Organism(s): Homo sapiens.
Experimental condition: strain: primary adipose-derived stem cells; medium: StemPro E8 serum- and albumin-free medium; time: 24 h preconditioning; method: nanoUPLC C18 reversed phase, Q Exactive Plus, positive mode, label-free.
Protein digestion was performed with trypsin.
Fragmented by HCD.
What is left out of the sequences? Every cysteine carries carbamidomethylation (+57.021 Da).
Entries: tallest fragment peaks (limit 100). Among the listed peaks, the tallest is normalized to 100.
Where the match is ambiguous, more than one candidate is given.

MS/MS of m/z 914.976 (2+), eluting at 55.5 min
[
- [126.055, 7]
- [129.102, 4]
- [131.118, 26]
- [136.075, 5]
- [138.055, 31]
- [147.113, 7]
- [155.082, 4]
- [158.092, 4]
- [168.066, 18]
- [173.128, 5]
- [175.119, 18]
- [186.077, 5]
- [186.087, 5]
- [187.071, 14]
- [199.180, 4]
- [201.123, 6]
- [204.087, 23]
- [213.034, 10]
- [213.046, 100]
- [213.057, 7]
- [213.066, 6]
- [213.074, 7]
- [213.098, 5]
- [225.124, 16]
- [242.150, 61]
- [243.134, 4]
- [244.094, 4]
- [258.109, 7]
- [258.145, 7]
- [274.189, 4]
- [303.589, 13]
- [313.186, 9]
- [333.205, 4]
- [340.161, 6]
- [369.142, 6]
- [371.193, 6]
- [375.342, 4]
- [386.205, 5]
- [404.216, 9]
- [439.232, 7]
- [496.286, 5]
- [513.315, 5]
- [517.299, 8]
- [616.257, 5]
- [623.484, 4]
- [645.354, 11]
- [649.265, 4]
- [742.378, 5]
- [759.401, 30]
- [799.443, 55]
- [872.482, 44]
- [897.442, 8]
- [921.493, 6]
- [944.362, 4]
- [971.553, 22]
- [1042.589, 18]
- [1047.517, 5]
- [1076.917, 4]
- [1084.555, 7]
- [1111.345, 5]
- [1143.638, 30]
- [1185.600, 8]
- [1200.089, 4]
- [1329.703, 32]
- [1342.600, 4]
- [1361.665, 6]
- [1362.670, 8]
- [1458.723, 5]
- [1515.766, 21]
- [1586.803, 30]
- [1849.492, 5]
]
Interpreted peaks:
ion	m/z
y(1)+ +K	147.113
y(3)+ +QE	404.216
y(4)+ +L	517.299
y(5)+ +Q	645.354
y(6)+ +N	759.401
y(7)+ +L	872.482
y(8)+ +V	971.553
y(9)+ +A	1042.589
y(10)+ +T	1143.638
y(12)+ +GE	1329.703
y(14)+ +GE	1515.766
y(15)+ +A	1586.803
b(2)+ +IQ	242.150
b(3)+ +A	313.186
y(1)-H2O+	129.102
y(2)-H2O+	258.145
y(3)-H2O+	386.205
y(6)-NH3+	742.378
b(2)-NH3+	225.124
int GE	187.071
int GEG	244.094
int QE	258.109
int LQE	371.193
ID: IQAGEGETAVLNQLQEK picked at isotope +1 (prob. 0.90)
Modified residues: none
Chemical formula: C77H130N22O29
Protein: Early endosome antigen 1 (EEA1, Q15075)
Organism: Homo sapiens